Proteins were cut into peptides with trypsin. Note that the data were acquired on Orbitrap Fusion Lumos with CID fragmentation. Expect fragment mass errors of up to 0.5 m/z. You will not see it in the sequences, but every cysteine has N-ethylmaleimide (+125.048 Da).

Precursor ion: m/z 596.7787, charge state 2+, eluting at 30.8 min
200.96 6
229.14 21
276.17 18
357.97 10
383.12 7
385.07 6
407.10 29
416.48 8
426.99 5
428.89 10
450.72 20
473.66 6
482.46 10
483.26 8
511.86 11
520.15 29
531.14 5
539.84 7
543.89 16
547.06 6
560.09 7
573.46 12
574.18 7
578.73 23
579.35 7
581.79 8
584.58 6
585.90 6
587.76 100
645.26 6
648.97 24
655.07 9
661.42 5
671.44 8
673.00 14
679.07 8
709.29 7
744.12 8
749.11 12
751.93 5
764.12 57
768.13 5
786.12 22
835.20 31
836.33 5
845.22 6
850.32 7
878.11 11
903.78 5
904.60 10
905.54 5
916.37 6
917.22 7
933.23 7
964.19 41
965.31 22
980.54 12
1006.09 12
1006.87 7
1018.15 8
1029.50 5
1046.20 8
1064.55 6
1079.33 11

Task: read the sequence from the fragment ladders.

With m/z 596.7787 and charge 2+, the precursor has a neutral mass of 1191.543 Da.

Stepping through the y ions from the C-terminus, beginning from water plus a proton (19.018):
y2 276.17: +257.15 = maybe A + W, or E + K/Q, or R + T; order not shown
y3 407.10: +130.93 = M
y4 520.15: +113.05 = L/I
y5 648.97: +128.82 = E
y6 764.12: +115.15 = D
y7 835.20: +71.08 = A
y8 964.19: +128.99 = E
y9 1079.33: +115.14 = D
From the last y ion up to MH+: 113.22 = L/I

From the N-terminus, the b series, with one proton (1.007) as its origin:
b 229.14: +228.13 = a gap that this step does not resolve
b 357.97: +128.83 = E
b 428.89: +70.92 = A
b 543.89: +115.00 = D
b 673.00: +129.11 = E
b 786.12: +113.12 = L/I
b 917.22: +131.10 = M
b 1018.15: +100.93 = T
How far from the last b ion to MH+ minus water? 156.39 = R

LDEADEIMTR is the matched peptide, and its calculated mass is 1191.544 Da. The masses do not tell L from I, so that choice is not read from the ladders.

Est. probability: 0.99
Peak annotations: y2 276.17; y3 407.10; y4 520.15; y5 648.97; y6 764.12; y7 835.20; y8 964.19; y8(2+) 482.46; y9 1079.33; b2 229.14; b3 357.97; b4 428.89; b5 543.89; b6 673.00; b7 786.12; b8 917.22; b9 1018.15; b6-H2O 655.07; b7-H2O 768.13; a2 200.96; precursor-H2O(2+) 587.76; y7 iso1 836.33; y8 iso1 965.31